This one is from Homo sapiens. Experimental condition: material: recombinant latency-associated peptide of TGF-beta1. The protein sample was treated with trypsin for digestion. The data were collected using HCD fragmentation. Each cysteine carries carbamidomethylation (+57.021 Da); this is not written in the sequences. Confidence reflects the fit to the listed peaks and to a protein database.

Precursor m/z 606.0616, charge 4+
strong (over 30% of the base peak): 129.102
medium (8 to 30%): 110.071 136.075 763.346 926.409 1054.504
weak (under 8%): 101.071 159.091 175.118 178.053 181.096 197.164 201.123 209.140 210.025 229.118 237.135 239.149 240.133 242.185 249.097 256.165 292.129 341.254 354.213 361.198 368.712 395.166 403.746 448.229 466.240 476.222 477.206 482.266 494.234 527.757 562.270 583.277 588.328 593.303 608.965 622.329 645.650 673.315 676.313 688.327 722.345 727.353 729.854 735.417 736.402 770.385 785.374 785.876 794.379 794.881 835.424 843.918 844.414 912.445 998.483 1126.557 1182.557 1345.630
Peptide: LKVEQHVELYQKYSNNSWR (secure, 99%)
Calculated mass: 2420.2237 Da | Precursor error: -2.6 ppm | Matched intensity: 56% | Cleavages seen: 16 of 18 | Taxon: Homo sapiens | Measured neutral mass: 2420.217 Da | Stretches of unproven order: L1-K2, E4-Q5
Peak assignments: 101.07 [imm. Q] | 110.07 [imm. H] | 136.08 [imm. Y] | 159.09 [imm. W] | 175.12 [y1+] | 201.12 [int(VE-CO)] | 209.14 [int(HV-CO)] | 229.12 [int(VE)] | 237.14 [int(HV)] | 242.19 [b2+] | 292.13 [int(YQ)] | 341.25 [b3+] | 361.20 [y2+] | 395.17 [int(EQH)] | 448.23 [y3+] | 482.27 [b8++] | 494.23 [int(VEQH)] | 527.76 [y8++] | 562.27 [y4+] | 583.28 [y9-NH3++] | 673.32 [y10++] | 676.31 [y5+] | 727.35 [y17+++] | 729.85 [y11++] | 735.42 [b6+] | 763.35 [y6+] | 785.37 [y12-H2O++] | 785.88 [y12-H2O++ M+1] | 794.38 [y12++] | 794.88 [y12++ M+1] | 843.92 [y13++] | 844.41 [y13++ M+1] | 912.45 [y14++] | 926.41 [y7+] | 1054.50 [y8+] | 1182.56 [y9+] | 1345.63 [y10+]